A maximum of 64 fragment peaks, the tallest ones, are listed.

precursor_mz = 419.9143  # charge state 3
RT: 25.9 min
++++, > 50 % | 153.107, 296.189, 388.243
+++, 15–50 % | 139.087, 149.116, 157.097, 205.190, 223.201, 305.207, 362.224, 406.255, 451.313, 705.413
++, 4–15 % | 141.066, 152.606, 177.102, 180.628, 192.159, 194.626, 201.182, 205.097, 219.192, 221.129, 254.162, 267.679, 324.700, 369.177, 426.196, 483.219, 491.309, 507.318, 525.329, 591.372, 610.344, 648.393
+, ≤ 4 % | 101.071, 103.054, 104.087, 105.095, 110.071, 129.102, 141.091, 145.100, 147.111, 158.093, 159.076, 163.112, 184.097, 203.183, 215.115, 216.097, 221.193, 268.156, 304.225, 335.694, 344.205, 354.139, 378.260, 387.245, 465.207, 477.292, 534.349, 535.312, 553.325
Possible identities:
1. [iTRAQ8plex]-TFGGGT[Dehydrated]K[iTRAQ8plex] (confidence 90%)
Modified residues: an iTRAQ 8-plex tag on the N-terminus, dehydration on T6 and an iTRAQ 8-plex tag on K7; Formula: C43[13C]14H92N14[15N]2O15; Calculated monoisotopic mass: 1256.7338 Da; Precursor mass error: -10.1 ppm; Share of listed intensity explained: 26%; Bonds covered: 6 of 6; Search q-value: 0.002; Precursor neutral mass: 1256.721 Da
Explained peaks: 267.679: y2++, 296.189: y3++, 324.700: y4++, 344.205: y5-H2O++, 378.260: a1+, 406.255: b1+, 451.313: y1+, 525.329: a2+, 534.349: y2+, 535.312: b2-H2O+, 553.325: b2+, 591.372: y3+, 610.344: b3+, 648.393: y4+, 705.413: y5+

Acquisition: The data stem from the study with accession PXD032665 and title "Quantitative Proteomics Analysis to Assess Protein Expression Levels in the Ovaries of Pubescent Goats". The sample analysed here came from Capra hircus. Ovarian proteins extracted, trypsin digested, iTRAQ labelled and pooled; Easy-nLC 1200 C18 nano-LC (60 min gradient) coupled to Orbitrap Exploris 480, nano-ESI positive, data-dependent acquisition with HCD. Experimental condition: strain: Anhui white goat; material: ovary; itraq mix: prepubertal and pubertal ovaries. The proteins were cleaved with trypsin.